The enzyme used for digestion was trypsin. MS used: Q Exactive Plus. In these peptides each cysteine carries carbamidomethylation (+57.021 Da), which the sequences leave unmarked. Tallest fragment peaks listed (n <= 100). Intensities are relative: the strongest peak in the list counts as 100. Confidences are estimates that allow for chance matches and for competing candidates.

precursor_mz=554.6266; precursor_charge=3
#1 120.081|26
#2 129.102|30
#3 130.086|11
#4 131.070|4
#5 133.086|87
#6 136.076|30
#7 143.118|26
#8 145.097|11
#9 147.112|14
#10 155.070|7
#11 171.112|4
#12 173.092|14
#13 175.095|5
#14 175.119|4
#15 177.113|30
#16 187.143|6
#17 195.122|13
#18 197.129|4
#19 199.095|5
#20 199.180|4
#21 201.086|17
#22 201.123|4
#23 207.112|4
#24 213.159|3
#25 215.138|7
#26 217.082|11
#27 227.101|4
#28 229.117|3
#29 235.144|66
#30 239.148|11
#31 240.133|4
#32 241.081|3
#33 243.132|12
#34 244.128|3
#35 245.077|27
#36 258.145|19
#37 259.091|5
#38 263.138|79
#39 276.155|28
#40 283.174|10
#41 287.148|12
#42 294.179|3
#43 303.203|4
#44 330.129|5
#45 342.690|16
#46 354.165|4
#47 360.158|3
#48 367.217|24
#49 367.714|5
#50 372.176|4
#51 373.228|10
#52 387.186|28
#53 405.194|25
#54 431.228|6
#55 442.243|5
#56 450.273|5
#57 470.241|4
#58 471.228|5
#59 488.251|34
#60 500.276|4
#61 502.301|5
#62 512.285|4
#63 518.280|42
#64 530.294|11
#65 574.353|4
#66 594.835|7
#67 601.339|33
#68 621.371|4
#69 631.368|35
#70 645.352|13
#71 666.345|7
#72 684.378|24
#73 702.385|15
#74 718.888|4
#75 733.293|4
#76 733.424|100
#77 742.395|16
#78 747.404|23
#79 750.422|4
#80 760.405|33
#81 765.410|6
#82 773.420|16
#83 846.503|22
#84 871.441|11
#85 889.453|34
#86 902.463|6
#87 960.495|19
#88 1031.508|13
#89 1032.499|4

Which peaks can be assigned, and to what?
y1-H2O at 129.102 | y1-NH3 at 130.086 | y1 at 147.112 | y2-H2O at 258.145 | y2 at 276.155 | AEE internal at 330.129 | b6-H2O^2+ at 342.690 | EEL-H2O internal at 354.165 | MLD internal at 360.158 | EEL internal at 372.176 | b3 at 373.228 | y3-H2O at 387.186 | y3 at 405.194 | b4-H2O at 470.241 | b4-NH3 at 471.228 | b4 at 488.251 | y4-H2O at 500.276 | y4 at 518.280 | b5 at 601.339 | y5 at 631.368 | b6-H2O at 684.378 | b6 at 702.385 | y6-H2O at 742.395 | y6 at 760.405 | b7 at 773.420 | y7-H2O at 871.441 | y7 at 889.453 | b8 at 902.463 | y8 at 960.495 | b9 at 1031.508

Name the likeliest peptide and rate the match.
KMLDITAEELLEEK (confident)

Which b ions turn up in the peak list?
b3, b4, b5, b6, b7, b8 and b9.